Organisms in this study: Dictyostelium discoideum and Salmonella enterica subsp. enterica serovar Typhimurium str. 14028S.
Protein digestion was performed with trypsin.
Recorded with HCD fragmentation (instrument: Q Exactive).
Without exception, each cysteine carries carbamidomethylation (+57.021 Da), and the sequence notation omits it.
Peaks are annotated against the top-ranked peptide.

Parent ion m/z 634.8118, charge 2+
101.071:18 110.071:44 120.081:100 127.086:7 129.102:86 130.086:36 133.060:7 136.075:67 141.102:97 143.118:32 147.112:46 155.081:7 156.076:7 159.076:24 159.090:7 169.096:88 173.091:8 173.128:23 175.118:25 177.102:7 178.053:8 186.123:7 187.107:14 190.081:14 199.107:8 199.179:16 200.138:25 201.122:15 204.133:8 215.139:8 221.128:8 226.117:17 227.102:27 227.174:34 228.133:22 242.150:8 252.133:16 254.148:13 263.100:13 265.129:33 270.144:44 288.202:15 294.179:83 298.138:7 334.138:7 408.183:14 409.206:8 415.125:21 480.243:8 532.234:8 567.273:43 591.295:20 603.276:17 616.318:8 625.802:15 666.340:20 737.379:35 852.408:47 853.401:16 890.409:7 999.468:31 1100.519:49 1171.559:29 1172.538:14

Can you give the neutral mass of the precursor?
(m/z − 1.00728) × 2 = 1267.609 Da.

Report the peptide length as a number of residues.
Residues: 12.

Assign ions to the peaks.
147.112 is y1, 294.179 is y2, 409.206 is y3, 480.243 is y4, 567.273 is y5, 666.340 is y6, 737.379 is y7, 852.408 is y8, 999.468 is y9, 1100.519 is y10, 1171.559 is y11, 169.096 is b2, 270.144 is b3, 532.234 is b5, 603.276 is b6, 129.102 is y1-H2O, 130.086 is y1-NH3, 252.133 is b3-H2O, 141.102 is a2, 242.150 is a3, 625.802 is precursor-H2O++, 155.081 is internal-AT-H2O, 159.076 is internal-SA, 173.091 is internal-AT, 187.107 is internal-VS, 263.100 is internal-FD, 334.138 is internal-FDA, 120.081 is immonium F

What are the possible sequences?
PATFDAVSADFK
Confidence: secure
Alternatives: none

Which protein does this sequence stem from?
Endothelial monocyte-activating polypeptide II pro-EMAP II family protein (DDB_G0291926, Q54DX3, Dictyostelium discoideum), residues 320 to 331.

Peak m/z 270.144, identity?
m/z 270.144 is labelled b3, which refers to the first 3 residues (PAT), charge 1+.